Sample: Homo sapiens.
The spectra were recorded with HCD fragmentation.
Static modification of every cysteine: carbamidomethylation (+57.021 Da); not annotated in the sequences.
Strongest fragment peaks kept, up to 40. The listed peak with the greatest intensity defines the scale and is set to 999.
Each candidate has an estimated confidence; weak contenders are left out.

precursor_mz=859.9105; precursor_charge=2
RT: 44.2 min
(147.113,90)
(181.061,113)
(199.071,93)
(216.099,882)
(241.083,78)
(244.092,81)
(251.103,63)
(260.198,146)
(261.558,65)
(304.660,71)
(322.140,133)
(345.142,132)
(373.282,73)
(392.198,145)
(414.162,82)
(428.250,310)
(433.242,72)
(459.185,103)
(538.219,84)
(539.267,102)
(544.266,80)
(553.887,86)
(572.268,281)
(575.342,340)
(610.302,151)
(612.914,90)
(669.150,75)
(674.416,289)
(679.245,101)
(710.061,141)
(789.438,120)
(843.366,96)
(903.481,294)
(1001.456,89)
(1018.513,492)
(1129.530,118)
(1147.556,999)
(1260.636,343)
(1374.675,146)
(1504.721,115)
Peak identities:
y1: 147.113
y2: 260.198
y3: 373.282
y5: 575.342
y6: 674.416
y7: 789.438
y8: 903.481
y9: 1018.513
y10: 1147.556
y11: 1260.636
y12: 1374.675
b2: 216.099
b3: 345.142
b4: 459.185
b5: 572.268
b2-NH3: 199.071
internal EN: 244.092
Ranking:
1. SQENLEDNDVSDILK | 0.99
Mods: none | Explained intensity: 67% | Bonds covered: 12 of 14 | Source protein: RWD domain-containing protein 1 (RWDD1, Q9H446) | Order not fixed by the main ion series: S1-Q2, S11-D12